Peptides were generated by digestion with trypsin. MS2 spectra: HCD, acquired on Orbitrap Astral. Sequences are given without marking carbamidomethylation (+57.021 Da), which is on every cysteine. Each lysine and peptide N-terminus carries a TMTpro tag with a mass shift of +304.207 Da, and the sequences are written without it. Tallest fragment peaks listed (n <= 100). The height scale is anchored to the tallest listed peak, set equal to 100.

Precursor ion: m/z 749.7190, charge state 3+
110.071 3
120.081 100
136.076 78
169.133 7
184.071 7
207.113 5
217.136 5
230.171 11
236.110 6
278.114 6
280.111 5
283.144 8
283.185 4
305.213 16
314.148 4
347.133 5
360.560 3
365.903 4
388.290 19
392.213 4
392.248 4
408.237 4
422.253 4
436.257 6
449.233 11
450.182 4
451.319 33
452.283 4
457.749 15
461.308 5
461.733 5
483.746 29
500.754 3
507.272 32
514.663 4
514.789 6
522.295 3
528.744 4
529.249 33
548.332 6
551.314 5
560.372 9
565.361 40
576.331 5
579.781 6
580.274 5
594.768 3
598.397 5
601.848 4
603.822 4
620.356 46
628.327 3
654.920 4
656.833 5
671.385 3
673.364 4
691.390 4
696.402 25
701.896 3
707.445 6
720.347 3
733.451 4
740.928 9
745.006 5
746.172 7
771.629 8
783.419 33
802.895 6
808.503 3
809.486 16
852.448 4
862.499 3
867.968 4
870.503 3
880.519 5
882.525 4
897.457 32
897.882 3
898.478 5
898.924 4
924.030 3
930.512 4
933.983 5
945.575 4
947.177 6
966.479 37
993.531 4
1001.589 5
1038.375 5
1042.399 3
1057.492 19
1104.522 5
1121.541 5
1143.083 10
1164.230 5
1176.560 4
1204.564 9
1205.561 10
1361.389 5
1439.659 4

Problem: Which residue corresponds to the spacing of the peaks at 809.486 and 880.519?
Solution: The match is alanine (A): gap 71.033, residue mass 71.037.

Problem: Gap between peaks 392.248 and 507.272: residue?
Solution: It works out to 115.024, which fits aspartate (D) (residue mass 115.027).

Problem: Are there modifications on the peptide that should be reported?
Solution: No reportable modification.

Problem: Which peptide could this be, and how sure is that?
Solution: SDLYNCFYAIMNK, secure

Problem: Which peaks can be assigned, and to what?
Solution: y1 (451.319), y2 (565.361), y2^2 (283.185), y3 (696.402), y4 (809.486), y5 (880.519), y6^2 (522.295), b1 (392.248), b2 (507.272), b3 (620.356), b4 (783.419), b5 (897.457), b6 (1057.492), b7 (1204.564), y2-17 (548.332), a7 (1176.560), internal YN (278.114), immonium F (120.081), immonium Y (136.076), cleaved tag (305.213), b7+i (1205.561)

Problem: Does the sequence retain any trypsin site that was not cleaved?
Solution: None.